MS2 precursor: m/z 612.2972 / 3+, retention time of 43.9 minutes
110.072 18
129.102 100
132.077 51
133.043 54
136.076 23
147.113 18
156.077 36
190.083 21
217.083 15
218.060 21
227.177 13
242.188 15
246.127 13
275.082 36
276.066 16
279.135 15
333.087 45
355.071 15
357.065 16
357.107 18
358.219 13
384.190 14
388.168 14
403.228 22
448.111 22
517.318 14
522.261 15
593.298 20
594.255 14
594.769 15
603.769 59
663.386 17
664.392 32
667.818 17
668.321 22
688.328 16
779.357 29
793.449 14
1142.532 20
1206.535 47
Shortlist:
- NC(+57.02)ILKPGGSEDAADM(+15.99)LK | secure, 99%
Monoisotopic mass: 1833.8601 Da
Precursor error: +5.3 ppm
Share of listed intensity explained: 48%
Protein: Thimet oligopeptidase isoform X1 (thop1, A0AC58GQ34)
Organism: Danio rerio
Order taken from the database: N1-C2, P6-E10, D11-A12, D14-L16
Fragment assignments:
mz,ion
147.11,y1
522.26,y4
593.30,y5
779.36,y7
1206.54,y12
603.77,y12^2+
667.82,y13^2+
275.08,b2
388.17,b3
129.10,y1-18
242.19,y2-18
1142.53,y12-64
594.77,y12-18^2+
133.04,imm(C(cam))
668.32,y13^2+ isotope

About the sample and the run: Taxon: Danio rerio. Sample conditions: material: gut; genotype: wild type. The protease used was trypsin. The fragmentation method was HCD, and the measurements were made on Orbitrap Exploris 480.